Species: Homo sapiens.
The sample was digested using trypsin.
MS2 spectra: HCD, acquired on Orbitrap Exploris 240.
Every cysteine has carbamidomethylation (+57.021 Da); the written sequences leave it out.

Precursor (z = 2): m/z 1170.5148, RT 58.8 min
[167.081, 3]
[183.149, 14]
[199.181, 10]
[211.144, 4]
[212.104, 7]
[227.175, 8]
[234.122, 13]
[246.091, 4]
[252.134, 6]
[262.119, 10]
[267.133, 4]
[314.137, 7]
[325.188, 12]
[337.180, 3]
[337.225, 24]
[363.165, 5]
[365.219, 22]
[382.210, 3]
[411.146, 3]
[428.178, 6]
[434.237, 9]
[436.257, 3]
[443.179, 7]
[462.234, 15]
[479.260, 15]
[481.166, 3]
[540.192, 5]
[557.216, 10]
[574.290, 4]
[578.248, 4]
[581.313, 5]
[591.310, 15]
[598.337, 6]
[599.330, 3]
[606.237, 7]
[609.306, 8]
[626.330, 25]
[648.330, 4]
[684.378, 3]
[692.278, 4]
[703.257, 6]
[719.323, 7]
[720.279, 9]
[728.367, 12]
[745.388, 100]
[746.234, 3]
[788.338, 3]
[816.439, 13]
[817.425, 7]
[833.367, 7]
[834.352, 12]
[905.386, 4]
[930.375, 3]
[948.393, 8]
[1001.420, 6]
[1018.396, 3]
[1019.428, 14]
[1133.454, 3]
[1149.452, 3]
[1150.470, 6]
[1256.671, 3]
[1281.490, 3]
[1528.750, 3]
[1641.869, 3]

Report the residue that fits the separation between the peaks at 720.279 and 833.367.
The gap equals 113.088 and corresponds to leucine or isoleucine (L/I), which has a residue mass of 113.084.

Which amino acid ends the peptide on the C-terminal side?
Residue: threonine (T).

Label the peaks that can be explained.
183.149	PI-CO internal
211.144	PI internal
212.104	b2
234.122	NF-CO internal
246.091	MN internal
252.134	PGP internal
262.119	NF internal
267.133	y2
314.137	PTD internal
325.188	PIN internal
363.165	y3-H2O
365.219	PGPI internal
382.210	GPIN internal
411.146	b4-NH3
428.178	b4
443.179	PTDE internal
479.260	PGPIN internal
540.192	b5-NH3
557.216	b5
574.290	y5-NH3
591.310	y5
606.237	PTDEY internal
626.330	PGPINF internal
648.330	y6
703.257	b6-NH3
719.323	PTDEYL internal
720.279	b6
728.367	y7-NH3
745.388	y7
816.439	y8
833.367	b7
930.375	b8-H2O
948.393	b8
1001.420	b9-H2O
1019.428	b9
1133.454	b10-NH3
1150.470	b10
1281.490	b11

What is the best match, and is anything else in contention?
  NPTDEYLDAMMNEAPGPINFT - 99%

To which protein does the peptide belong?
Myosin regulatory light chain 12A (MYL12A, P19105), residues 63 to 83.

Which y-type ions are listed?
y2, y5, y6, y7 and y8.

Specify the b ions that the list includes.
b2, b4, b5, b6, b7, b8, b9, b10 and b11.

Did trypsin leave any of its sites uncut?
Zero missed sites.